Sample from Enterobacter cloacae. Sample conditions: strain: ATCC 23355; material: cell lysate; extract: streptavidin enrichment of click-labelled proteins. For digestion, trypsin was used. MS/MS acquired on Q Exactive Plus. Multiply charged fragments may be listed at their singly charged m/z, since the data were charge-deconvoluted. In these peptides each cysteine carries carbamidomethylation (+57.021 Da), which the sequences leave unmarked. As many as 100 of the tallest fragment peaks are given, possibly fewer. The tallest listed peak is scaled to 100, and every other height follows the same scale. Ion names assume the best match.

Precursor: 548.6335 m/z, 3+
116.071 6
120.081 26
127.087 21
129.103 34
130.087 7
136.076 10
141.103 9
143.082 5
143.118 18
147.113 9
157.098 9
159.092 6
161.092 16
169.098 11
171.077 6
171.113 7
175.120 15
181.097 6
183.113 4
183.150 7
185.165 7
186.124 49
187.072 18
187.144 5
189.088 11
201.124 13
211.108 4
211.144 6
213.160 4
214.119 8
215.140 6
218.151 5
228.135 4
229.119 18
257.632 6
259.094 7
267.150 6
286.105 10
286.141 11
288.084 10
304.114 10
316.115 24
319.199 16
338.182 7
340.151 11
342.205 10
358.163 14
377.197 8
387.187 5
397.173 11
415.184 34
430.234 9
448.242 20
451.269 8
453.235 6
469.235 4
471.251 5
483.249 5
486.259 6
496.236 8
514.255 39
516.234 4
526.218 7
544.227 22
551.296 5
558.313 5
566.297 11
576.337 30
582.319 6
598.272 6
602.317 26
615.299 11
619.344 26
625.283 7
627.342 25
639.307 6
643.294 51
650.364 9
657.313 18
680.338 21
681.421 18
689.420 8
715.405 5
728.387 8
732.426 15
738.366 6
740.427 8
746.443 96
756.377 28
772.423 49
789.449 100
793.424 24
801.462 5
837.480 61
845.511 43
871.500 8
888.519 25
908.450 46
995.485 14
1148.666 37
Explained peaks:
- 129.10: a2
- 130.09: y1-NH3
- 147.11: y1
- 157.10: b2
- 201.12: y2-NH3
- 218.15: y2
- 286.14: b3
- 316.12: GEE internal
- 319.20: y3
- 340.15: EEV-H2O internal
- 342.21: VEI internal
- 358.16: EEV internal
- 387.19: a4
- 397.17: b4-H2O
- 415.18: b4
- 430.23: y4-H2O
- 448.24: y4
- 486.26: a5
- 514.26: b5
- 602.32: y5-NH3
- 615.30: a6
- 619.34: y5
- 625.28: b6-H2O
- 643.29: b6
- 715.41: y6-NH3
- 728.39: a7
- 732.43: y6
- 738.37: b7-H2O
- 756.38: b7
- 772.42: y7-NH3
- 789.45: y7
- 888.52: y8
ID: VGEEVEIVGIK[Carbamyl]ETAK, very likely
Modifications: carbamylation on K11
Elemental formula: C71H122N18O26
Backbone bonds with an ion: 13 of 14
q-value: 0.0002
Neutral mass: 1642.879 Da